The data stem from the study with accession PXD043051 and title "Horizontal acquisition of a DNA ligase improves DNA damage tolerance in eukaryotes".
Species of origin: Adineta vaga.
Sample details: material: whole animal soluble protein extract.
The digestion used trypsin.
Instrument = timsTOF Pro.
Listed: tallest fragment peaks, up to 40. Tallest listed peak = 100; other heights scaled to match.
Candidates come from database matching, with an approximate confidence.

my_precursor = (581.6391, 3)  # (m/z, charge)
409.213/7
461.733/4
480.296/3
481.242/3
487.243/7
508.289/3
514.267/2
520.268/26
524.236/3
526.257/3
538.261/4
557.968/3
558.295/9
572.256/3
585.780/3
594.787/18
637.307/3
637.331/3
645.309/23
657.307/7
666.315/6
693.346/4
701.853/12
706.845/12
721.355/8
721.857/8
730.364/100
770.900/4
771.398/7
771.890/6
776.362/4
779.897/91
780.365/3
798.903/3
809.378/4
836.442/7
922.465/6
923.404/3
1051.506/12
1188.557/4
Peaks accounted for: 409.213: y3 +FDK, 524.236: y4 +D, 809.378: y6 +RE, 922.465: y7 +L, 461.733: y7++, 1051.506: y8 +E, 526.257: y8++, 1188.557: y9 +H, 594.787: y9++, 645.309: y10++ +T, 701.853: y11++ +L, 730.364: y12++ +G, 487.243: y12+++, 779.897: y13++ +V, 520.268: y13+++, 836.442: y14++ +L, 798.903: b14++, 585.780: y9-H2O++, 693.346: y11-NH3++, 721.355: y12-H2O++, 721.857: y12-NH3++, 481.242: internal LTHE
ID: ALVGLTHELREDFDK
Assignment confidence: near certain, 99%
Backbone bonds with an ion: 12 of 14; Precursor neutral mass: 1741.895 Da